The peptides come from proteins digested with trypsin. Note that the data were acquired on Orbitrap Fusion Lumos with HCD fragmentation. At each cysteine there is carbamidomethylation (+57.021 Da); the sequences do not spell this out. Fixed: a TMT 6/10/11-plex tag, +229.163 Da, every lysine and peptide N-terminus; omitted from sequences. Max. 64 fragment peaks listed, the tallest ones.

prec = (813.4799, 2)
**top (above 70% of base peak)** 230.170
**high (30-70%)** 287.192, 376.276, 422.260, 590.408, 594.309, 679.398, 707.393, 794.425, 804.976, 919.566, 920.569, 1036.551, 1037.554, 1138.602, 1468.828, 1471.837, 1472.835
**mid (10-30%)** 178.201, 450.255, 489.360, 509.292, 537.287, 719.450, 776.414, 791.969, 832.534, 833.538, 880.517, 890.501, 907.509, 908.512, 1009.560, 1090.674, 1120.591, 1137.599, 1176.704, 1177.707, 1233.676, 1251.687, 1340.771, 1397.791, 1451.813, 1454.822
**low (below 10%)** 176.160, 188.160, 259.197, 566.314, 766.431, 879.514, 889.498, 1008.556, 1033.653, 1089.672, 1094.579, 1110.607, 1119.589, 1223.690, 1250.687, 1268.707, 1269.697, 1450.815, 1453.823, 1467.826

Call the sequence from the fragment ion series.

From precursor m/z 813.4799 and charge 2+, the neutral mass comes to 1624.945 Da.

y ladder as read from the C-terminus, with water plus a proton (19.018) as the base:
y1 376.276: +357.258 = K(+229.16)
y2 489.360: +113.084 = L/I
y3 590.408: +101.048 = T
y4 719.450: +129.042 = E
y5 832.534: +113.084 = L/I
y6 919.566: +87.032 = S
y8 1089.672: +170.106 = tentatively A + V, or G + L/I, order unknown
y9 1176.704: +87.032 = S
Whole peptide (MH+) minus the last y ion: 449.25 = tentatively G + Y, after taking off the terminal +229.16, order unknown

b series, read from the N-terminus, beginning at a proton (1.007):
b1 287.192: +286.185 = G with the terminal +229.16
b2 450.255: +163.063 = Y
b3 537.287: +87.032 = S
b4 594.309: +57.022 = G
b5 707.393: +113.084 = L/I
b6 794.425: +87.032 = S
b7 907.509: +113.084 = L/I
b8 1036.551: +129.042 = E
b9 1137.599: +101.048 = T
b10 1250.687: +113.088 = L/I
Interval from the last b ion to the full peptide (MH+ less H2O): 357.25 = K(+229.16)

The matched sequence, GYSGISLETLK, has a theoretical mass of 1624.944 Da. Note that the steps do not separate L from I.

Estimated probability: 0.99
Matched peaks: 376.276 y1 | 489.360 y2 | 590.408 y3 | 719.450 y4 | 832.534 y5 | 919.566 y6 | 1089.672 y8 | 1176.704 y9 | 287.192 b1 | 450.255 b2 | 537.287 b3 | 594.309 b4 | 707.393 b5 | 794.425 b6 | 907.509 b7 | 1036.551 b8 | 1137.599 b9 | 1250.687 b10 | 776.414 b6-H2O | 889.498 b7-H2O | 1119.589 b9-H2O | 259.197 a1 | 422.260 a2 | 509.292 a3 | 566.314 a4 | 679.398 a5 | 766.431 a6 | 879.514 a7 | 1008.556 a8 | 230.170 tag ion